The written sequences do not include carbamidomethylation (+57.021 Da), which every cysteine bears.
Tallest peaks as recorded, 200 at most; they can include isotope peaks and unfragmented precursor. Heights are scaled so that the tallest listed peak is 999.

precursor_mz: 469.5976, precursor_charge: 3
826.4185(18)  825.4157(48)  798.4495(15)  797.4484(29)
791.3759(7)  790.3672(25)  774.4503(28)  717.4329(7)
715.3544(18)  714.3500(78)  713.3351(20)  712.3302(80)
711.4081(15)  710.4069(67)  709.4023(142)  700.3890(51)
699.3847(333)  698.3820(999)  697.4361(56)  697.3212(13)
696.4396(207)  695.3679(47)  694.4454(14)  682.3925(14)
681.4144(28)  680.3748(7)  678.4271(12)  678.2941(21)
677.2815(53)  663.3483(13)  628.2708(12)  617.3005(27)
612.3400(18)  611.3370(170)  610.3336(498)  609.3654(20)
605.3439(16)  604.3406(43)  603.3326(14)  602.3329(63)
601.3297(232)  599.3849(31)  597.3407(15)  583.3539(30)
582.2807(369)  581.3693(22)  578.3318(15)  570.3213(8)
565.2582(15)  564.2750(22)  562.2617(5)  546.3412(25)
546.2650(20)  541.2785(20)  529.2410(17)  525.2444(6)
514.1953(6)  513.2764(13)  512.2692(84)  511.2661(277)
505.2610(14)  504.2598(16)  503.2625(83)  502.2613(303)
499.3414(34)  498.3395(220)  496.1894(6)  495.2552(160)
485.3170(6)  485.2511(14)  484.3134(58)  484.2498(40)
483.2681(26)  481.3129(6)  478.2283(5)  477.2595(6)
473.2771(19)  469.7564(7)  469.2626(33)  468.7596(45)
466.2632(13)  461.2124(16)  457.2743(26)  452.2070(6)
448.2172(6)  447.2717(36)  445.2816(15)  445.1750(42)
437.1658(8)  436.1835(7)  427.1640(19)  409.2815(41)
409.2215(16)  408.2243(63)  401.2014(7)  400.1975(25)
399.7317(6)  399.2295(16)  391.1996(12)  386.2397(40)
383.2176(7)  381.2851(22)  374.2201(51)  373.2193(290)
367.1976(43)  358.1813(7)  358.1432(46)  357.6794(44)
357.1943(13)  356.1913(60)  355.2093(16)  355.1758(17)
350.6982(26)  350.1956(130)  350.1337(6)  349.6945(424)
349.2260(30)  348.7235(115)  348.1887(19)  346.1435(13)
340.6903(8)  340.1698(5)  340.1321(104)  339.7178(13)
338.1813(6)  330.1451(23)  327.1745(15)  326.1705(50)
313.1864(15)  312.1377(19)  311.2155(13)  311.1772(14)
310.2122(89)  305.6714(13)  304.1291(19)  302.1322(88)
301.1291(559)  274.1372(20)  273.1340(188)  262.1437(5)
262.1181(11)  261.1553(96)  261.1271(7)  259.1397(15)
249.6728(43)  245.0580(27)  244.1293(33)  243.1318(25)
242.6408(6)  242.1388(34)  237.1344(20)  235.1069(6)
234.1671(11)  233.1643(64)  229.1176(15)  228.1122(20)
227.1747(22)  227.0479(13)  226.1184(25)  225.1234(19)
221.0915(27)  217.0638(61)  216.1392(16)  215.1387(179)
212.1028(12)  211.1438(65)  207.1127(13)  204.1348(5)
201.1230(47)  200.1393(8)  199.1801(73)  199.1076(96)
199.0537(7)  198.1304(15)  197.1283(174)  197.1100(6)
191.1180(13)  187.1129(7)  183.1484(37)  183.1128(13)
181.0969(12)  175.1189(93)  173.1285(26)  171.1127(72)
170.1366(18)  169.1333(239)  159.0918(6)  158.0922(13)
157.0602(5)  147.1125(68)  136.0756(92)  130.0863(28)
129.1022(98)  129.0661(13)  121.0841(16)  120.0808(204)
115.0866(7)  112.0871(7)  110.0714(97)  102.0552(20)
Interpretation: HYPIVVPVEPTR
Confidence: almost certain
Mods: none
Molecular formula: C66H103N17O17
Calculated monoisotopic mass: 1405.7718 Da
Share of listed intensity explained: 60%
Bond coverage: 8 of 11
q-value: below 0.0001
Organism: Nezara viridula
Precursor neutral mass: 1405.771 Da
Ion assignments: Imm-E (102.0552) | Imm-H (110.0714) | Imm-R-NH3 (112.0871) | Imm-Y (136.0756) | y1-NH3 (158.0922) | VP-CO internal (169.1333) | VP-CO internal isotope (170.1366) | PT-CO internal (171.1127) | y1 (175.1189) | PT-H2O internal (181.0969) | PI-CO internal (183.1484) | y3++ (187.1129) | VP internal (197.1283) | VP internal isotope (198.1304) | PT internal (199.1076) | VE-CO internal (201.1230) | PI internal (211.1438) | VE internal (229.1176) | y2-NH3 (259.1397) | a2 (273.1340) | a2 isotope (274.1372) | b2 (301.1291) | b2 isotope (302.1322) | b5++ (305.6714) | PIV internal (310.2122) | PIV internal isotope (311.2155) | PVE internal (326.1705) | PVE internal isotope (327.1745) | y6-H2O++ (340.6903) | y6++ (349.6945) | y6++ isotope (350.1956) | y6++ 2nd isotope (350.6982) | y3-H2O (355.2093) | y3-NH3 (356.1913) | y3-NH3 isotope (357.1943) | y3 (373.2193) | y3 isotope (374.2201) | y7++ (399.2295) | y7++ isotope (399.7317) | PIVV internal (409.2815) | YPIV internal (473.2771) | a4 (483.2681) | y4-H2O (484.2498) | y4-H2O isotope (485.2511) | y4 (502.2613) | y4 isotope (503.2625) | b4 (511.2661) | b4 isotope (512.2692) | b4 2nd isotope (513.2764) | y5 (601.3297) | y5 isotope (602.3329) | y5 2nd isotope (603.3326) | b5 (610.3336) | b5 isotope (611.3370) | b5 2nd isotope (612.3400) | y6-H2O (680.3748) | y6 (698.3820) | y6 isotope (699.3847) | y6 2nd isotope (700.3890) | b6 (709.4023) | b6 isotope (710.4069) | b6 2nd isotope (711.4081) | y7 (797.4484) | y7 isotope (798.4495)

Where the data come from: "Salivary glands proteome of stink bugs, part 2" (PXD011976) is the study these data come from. Species sampled: Nezara viridula. The sample: material: salivary glands; sex and stage: mature female; extract: soluble protein extract, trypsin digest. Enzyme: trypsin. The measurements were made on Q Exactive Plus.